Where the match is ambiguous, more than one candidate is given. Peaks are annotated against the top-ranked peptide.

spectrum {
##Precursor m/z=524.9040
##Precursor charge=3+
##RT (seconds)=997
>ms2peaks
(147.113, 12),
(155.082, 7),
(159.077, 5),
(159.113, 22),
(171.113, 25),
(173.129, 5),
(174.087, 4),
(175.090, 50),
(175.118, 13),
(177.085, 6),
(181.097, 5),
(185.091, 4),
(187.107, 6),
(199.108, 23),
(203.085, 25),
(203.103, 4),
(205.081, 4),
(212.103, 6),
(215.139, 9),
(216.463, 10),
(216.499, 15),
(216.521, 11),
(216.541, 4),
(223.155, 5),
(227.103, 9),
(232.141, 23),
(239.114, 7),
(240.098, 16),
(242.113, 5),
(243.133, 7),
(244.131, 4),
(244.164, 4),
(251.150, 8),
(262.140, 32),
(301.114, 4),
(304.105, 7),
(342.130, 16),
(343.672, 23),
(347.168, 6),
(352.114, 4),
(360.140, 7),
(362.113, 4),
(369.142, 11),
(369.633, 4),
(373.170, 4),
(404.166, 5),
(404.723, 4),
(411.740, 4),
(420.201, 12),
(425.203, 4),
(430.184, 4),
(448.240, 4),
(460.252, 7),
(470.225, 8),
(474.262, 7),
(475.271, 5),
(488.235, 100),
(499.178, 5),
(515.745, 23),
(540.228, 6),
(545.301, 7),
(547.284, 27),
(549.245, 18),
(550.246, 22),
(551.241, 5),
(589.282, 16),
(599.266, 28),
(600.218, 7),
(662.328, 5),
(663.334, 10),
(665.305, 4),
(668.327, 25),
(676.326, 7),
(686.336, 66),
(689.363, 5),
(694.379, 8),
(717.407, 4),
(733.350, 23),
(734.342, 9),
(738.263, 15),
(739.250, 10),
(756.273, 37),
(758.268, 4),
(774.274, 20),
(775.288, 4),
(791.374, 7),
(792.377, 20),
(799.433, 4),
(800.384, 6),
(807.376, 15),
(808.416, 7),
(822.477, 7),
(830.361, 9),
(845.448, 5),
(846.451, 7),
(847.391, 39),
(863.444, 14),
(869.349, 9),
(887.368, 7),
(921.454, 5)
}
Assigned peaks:
147.113 → y1
262.140 → y2
488.235 → y4
589.282 → y5
686.336 → y6
343.672 → y6++
362.113 → b3
600.218 → b5
887.368 → b8
244.131 → y2-H2O
373.170 → y3-H2O
470.225 → y4-H2O
668.327 → y6-H2O
756.273 → b7-H2O
174.087 → a2
342.130 → internal-PED
425.203 → internal-PTPE
540.228 → internal-PTPED
Best match: NSC[Carbamidomethyl]HTSSLPTPEDK
Estimated probability: 0.99
PTMs: carbamidomethylation on C3
Formula: C63H101N19O26S
Calculated mass: 1571.6886 Da
Precursor mass error: +1.0 ppm
Explained intensity: 30%
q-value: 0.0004
Measured neutral mass: 1571.690 Da
Peptide ends: one end was not made by the enzyme

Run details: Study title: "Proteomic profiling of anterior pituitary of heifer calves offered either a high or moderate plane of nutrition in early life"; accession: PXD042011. Organism of origin: Bos taurus. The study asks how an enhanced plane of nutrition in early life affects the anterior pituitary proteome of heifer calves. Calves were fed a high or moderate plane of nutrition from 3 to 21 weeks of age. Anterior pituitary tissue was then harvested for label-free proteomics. Conditions of this sample: material: anterior pituitary; time: 21 weeks of age. Protease: trypsin. Fragment spectra were generated by HCD and measured on Q Exactive HF.